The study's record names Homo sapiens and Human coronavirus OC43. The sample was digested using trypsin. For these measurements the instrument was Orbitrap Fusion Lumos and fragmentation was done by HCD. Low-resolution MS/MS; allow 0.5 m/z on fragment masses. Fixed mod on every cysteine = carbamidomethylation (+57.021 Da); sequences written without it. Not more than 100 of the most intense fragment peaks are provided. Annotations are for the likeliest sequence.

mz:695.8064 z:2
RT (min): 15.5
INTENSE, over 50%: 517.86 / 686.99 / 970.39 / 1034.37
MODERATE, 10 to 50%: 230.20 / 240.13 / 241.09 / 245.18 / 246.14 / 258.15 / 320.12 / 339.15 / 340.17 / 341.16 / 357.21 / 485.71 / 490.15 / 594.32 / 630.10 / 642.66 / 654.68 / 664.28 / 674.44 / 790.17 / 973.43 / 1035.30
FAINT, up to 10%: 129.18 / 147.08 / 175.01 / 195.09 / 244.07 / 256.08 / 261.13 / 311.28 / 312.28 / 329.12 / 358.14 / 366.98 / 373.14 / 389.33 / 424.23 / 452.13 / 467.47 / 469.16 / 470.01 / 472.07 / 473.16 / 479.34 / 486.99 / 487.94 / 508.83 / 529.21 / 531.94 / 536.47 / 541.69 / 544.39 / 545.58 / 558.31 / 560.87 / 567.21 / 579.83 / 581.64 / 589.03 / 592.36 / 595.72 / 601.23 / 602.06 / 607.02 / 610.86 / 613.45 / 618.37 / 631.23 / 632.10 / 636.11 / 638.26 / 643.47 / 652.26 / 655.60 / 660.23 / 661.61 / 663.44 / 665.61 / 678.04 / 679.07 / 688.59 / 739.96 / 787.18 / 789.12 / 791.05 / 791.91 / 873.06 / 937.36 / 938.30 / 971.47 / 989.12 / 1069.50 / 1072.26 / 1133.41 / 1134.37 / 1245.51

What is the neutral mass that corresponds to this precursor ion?
Subtract 1.00728 from the m/z and multiply the result by 2: 1389.598 Da.

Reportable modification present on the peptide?
Yes, namely oxidation on M5.

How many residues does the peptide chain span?
Residue count: 12.

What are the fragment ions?
175.01 = y1 +R; 472.07 = y4 +PEA; 529.21 = y5 +G; 630.10 = y6 +T; 790.17 = y7 +C; 937.36 = y8 +M[Oxidation]; 1034.37 = y9 +P; 517.86 = y9^2; 1133.41 = y10 +V; 258.15 = b2 +QE; 357.21 = b3 +V; 601.23 = b5 +PM[Oxidation]; 1245.51 = y11-NH3; 240.13 = b2-H2O; 339.15 = b3-H2O; 230.20 = a2; 329.12 = a3; 686.99 = parent-H2O^2; 473.16 = y4 isotope; 631.23 = y6 isotope; 791.05 = y7 isotope; 938.30 = y8 isotope; 1035.30 = y9 isotope; 1134.37 = y10 isotope

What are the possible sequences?
QEVPM[Oxidation]CTGPEAR (prob. 0.99)

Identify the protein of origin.
Constitutive coactivator of peroxisome proliferator-activated receptor gamma (FAM120B, Q96EK7, Homo sapiens), residues 411 to 422.